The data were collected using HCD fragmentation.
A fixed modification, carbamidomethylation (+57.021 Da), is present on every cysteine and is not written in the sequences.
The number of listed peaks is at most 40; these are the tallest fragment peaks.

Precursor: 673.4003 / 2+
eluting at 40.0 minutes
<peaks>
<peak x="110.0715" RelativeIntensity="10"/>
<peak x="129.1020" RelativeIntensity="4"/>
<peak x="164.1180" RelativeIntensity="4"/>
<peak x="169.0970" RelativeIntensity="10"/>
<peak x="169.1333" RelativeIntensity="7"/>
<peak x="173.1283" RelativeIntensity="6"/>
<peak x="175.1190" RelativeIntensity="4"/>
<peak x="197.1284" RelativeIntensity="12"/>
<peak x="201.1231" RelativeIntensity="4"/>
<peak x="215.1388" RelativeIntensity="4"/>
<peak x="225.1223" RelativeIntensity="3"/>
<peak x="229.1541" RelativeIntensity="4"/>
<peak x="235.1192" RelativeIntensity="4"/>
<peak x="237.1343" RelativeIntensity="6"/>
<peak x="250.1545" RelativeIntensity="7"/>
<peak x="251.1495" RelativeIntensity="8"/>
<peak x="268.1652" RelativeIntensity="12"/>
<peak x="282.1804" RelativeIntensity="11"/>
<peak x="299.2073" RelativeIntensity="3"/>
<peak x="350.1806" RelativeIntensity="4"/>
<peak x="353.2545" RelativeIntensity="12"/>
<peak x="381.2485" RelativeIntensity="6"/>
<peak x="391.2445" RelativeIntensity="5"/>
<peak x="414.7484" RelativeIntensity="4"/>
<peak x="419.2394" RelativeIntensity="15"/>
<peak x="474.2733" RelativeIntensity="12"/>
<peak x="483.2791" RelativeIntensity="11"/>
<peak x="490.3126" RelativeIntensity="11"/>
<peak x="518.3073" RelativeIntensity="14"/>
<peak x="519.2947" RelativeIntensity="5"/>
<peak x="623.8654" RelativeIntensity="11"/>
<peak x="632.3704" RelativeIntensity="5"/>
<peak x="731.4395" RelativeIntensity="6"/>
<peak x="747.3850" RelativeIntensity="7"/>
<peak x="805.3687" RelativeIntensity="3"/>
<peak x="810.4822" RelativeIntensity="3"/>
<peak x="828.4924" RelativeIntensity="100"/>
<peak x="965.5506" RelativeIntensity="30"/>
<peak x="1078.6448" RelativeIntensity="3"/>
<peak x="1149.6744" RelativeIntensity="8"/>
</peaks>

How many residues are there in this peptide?
Its length is 13 residues.

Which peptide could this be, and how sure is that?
{"VPAIHPVLSGLSR": 0.99}

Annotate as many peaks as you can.
imm H: 110.0715
internal-PA: 169.0970
a2: 169.1333
internal-LS-CO: 173.1283
y1: 175.1190
b2: 197.1284
internal-LS: 201.1231
internal-HP: 235.1192
b3-H2O: 250.1545
internal-IH: 251.1495
b3: 268.1652
internal-PAI: 282.1804
a4: 353.2545
b4: 381.2485
y8^2+: 414.7484
internal-PAIH: 419.2394
y9-H2O^2+: 474.2733
y9^2+: 483.2791
a5: 490.3126
b5: 518.3073
y12^2+: 623.8654
y6: 632.3704
y7: 731.4395
y8-H2O: 810.4822
y8: 828.4924
y9: 965.5506
y10: 1078.6448
y11: 1149.6744

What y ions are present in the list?
y1, y6, y7, y8, y9, y10, y11 and y12.

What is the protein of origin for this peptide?
Chymotrypsinogen B2 (CTRB2, Q6GPI1), residues 21 to 33; number of other genes with the same peptide: 1.

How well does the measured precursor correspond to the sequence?
The calculated m/z equals 673.4012; accordingly, the error equals -1.3 ppm.